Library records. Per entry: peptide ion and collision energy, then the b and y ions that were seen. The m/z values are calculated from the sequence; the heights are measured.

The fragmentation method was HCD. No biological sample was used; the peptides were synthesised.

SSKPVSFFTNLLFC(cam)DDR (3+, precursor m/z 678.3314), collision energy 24
moz 175.071 y 4 ann b(2)
moz 175.119 y 30 ann y(1)
moz 283.105 y 10 ann y(4) 2+
moz 290.146 y 61 ann y(2)
moz 303.166 y 45 ann b(3)
moz 356.640 y 102 ann y(5) 2+
moz 367.198 y 4 ann b(7) 2+
moz 405.173 y 62 ann y(3)
moz 413.182 y 91 ann y(6) 2+
moz 440.732 y 19 ann b(8) 2+
moz 469.724 y 28 ann y(7) 2+
moz 491.256 y 45 ann b(9) 2+
moz 499.287 y 39 ann b(5)
moz 526.745 y 14 ann y(8) 2+
moz 548.277 y 89 ann b(10) 2+
moz 565.203 y 304 ann y(4)
moz 577.269 y 26 ann y(9) 2+
moz 586.320 y 32 ann b(6)
moz 604.819 y 265 ann b(11) 2+
moz 650.803 y 9 ann y(10) 2+
moz 661.361 y 63 ann b(12) 2+
moz 712.272 y 999 ann y(5)
moz 733.388 y 100 ann b(7)
moz 734.895 y 8 ann b(13) 2+
moz 825.356 y 588 ann y(6)
moz 865.914 y 11 ann y(14) 2+
moz 880.456 y 66 ann b(8)
moz 929.938 y 5 ann b(16) 2+
moz 929.961 y 5 ann y(15) 2+
moz 938.440 y 93 ann y(7)
moz 981.504 y 39 ann b(9)
moz 1052.483 y 74 ann y(8)
moz 1095.547 y 117 ann b(10)
moz 1153.531 y 36 ann y(9)
moz 1208.631 y 100 ann b(11)
moz 1300.599 y 4 ann y(10)
moz 1321.715 y 26 ann b(12)

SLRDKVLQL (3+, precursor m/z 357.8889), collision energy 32
moz 132.102 y 999 ann y(1)
moz 201.123 y 216 ann b(2)
moz 350.211 y 404 ann b(6) 2+
moz 357.224 y 476 ann b(3)
moz 406.753 y 295 ann b(7) 2+
moz 472.251 y 619 ann b(4)
moz 600.346 y 836 ann b(5)
moz 699.415 y 454 ann b(6)

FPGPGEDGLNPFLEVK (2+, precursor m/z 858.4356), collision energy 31
moz 147.113 y 705 ann y(1)
moz 245.128 y 525 ann b(2)
moz 246.181 y 672 ann y(2)
moz 302.150 y 217 ann b(3)
moz 375.224 y 455 ann y(3)
moz 488.308 y 247 ann y(4)
moz 700.294 y 98 ann b(7)
moz 707.864 y 548 ann y(13) 2+
moz 732.429 y 529 ann y(6)
moz 736.375 y 301 ann y(14) 2+
moz 784.901 y 999 ann y(15) 2+
moz 846.472 y 247 ann y(7)
moz 984.442 y 553 ann b(10)
moz 1016.578 y 216 ann y(9)
moz 1131.604 y 321 ann y(10)
moz 1414.721 y 125 ann y(13)
moz 1471.743 y 384 ann y(14)

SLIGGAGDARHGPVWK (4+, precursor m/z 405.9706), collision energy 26
moz 147.113 y 70 ann y(1)
moz 201.123 y 189 ann b(2)
moz 314.207 y 7 ann b(3)
moz 317.515 y 52 ann y(8) 3+
moz 333.192 y 93 ann y(2)
moz 374.865 y 10 ann y(10) 3+
moz 397.207 y 9 ann b(13) 3+
moz 398.544 y 79 ann y(11) 3+
moz 417.551 y 85 ann y(12) 3+
moz 436.558 y 177 ann y(13) 3+
moz 474.253 y 57 ann y(14) 3+
moz 475.770 y 168 ann y(8) 2+
moz 529.313 y 20 ann y(4)
moz 533.283 y 49 ann y(9) 2+
moz 561.794 y 268 ann y(10) 2+
moz 586.335 y 41 ann y(5)
moz 597.312 y 150 ann y(11) 2+
moz 625.823 y 270 ann y(12) 2+
moz 654.334 y 999 ann y(13) 2+
moz 723.394 y 13 ann y(6)
moz 950.532 y 7 ann y(8)

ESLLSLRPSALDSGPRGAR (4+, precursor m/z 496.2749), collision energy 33
moz 175.119 y 21 ann y(1)
moz 217.082 y 29 ann b(2)
moz 246.156 y 2 ann y(2)
moz 278.669 y 3 ann y(5) 2+
moz 303.178 y 7 ann y(3)
moz 307.180 y 4 ann y(6) 2+
moz 330.166 y 11 ann b(3)
moz 350.696 y 584 ann y(7) 2+
moz 395.211 y 9 ann y(12) 3+
moz 408.210 y 10 ann y(8) 2+
moz 447.244 y 47 ann y(13) 3+
moz 464.752 y 8 ann y(9) 2+
moz 484.939 y 160 ann y(14) 3+
moz 492.280 y 2 ann b(9) 2+
moz 500.270 y 17 ann y(10) 2+
moz 513.950 y 999 ann y(15) 3+
moz 543.786 y 18 ann y(11) 2+
moz 551.645 y 471 ann y(16) 3+
moz 589.339 y 178 ann y(17) 3+
moz 592.313 y 122 ann y(12) 2+
moz 613.353 y 5 ann y(6)
moz 618.350 y 83 ann y(18) 3+
moz 700.385 y 3 ann y(7)
moz 762.407 y 8 ann b(15) 2+
moz 840.457 y 57 ann b(16) 2+

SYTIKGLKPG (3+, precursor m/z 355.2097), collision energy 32
moz 173.092 y 999 ann y(2)
moz 251.103 y 121 ann b(2)
moz 300.197 y 201 ann y(6) 2+
moz 301.187 y 227 ann y(3)
moz 407.263 y 68 ann y(8) 2+
moz 471.293 y 259 ann y(5)
moz 599.388 y 494 ann y(6)

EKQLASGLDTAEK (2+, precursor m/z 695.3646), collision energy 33
moz 147.113 y 146 ann y(1)
moz 258.145 y 352 ann b(2)
moz 276.155 y 126 ann y(2)
moz 329.182 y 69 ann b(6) 2+
moz 347.193 y 146 ann y(3)
moz 386.203 y 489 ann b(3)
moz 446.225 y 8 ann y(9) 2+
moz 448.240 y 382 ann y(4)
moz 499.287 y 130 ann b(4)
moz 557.791 y 154 ann b(11) 2+
moz 563.267 y 188 ann y(5)
moz 570.325 y 79 ann b(5)
moz 630.843 y 144 ann y(12) 2+
moz 657.357 y 18 ann b(6)
moz 676.351 y 70 ann y(6)
moz 733.373 y 370 ann y(7)
moz 820.405 y 803 ann y(8)
moz 827.462 y 17 ann b(8)
moz 891.442 y 999 ann y(9)
moz 942.489 y 33 ann b(9)
moz 1004.526 y 709 ann y(10)
moz 1043.537 y 12 ann b(10)
moz 1114.574 y 104 ann b(11)
moz 1132.584 y 350 ann y(11)
moz 1243.616 y 23 ann b(12)

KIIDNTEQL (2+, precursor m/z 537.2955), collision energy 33
moz 132.102 y 999 ann y(1)
moz 260.160 y 384 ann y(2)
moz 355.270 y 497 ann b(3)
moz 470.297 y 372 ann b(4)
moz 584.340 y 308 ann b(5)
moz 685.388 y 547 ann b(6)
moz 814.430 y 776 ann b(7)
moz 942.489 y 401 ann b(8)